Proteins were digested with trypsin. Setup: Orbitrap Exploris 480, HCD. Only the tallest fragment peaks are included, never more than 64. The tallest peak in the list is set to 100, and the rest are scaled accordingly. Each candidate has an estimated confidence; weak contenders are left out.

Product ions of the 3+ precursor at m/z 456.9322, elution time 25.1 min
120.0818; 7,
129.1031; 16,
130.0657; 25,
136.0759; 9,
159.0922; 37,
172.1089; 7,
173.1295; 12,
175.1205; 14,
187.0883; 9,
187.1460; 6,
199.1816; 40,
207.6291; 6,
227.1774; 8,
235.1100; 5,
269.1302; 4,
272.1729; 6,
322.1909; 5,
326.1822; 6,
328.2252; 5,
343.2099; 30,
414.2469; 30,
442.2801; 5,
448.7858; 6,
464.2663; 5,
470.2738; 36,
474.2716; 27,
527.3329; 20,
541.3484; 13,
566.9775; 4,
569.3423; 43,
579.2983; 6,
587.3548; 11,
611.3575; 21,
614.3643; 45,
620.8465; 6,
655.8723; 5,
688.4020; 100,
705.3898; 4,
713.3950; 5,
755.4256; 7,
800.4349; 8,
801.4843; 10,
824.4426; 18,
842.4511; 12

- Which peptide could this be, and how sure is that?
  RLAEVWSLAPAR, 99%

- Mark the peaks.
  W immonium = 159.0922; y3++ = 172.1089; y1 = 175.1205; y4++ = 207.6291; y3-NH3 = 326.1822; y3 = 343.2099; y4 = 414.2469; a4 = 442.2801; b4 = 470.2738; y5 = 527.3329; a5 = 541.3484; b5 = 569.3423; y6 = 614.3643; b6 = 755.4256; b7-H2O = 824.4426; b7 = 842.4511
Probably co-isolated: LITLGLER/2 at m/z 457.79, with b2 = 227.1774; b3 = 328.2252; y4 = 474.2716; y5 = 587.3548; y6 = 688.4020; y7 = 801.4843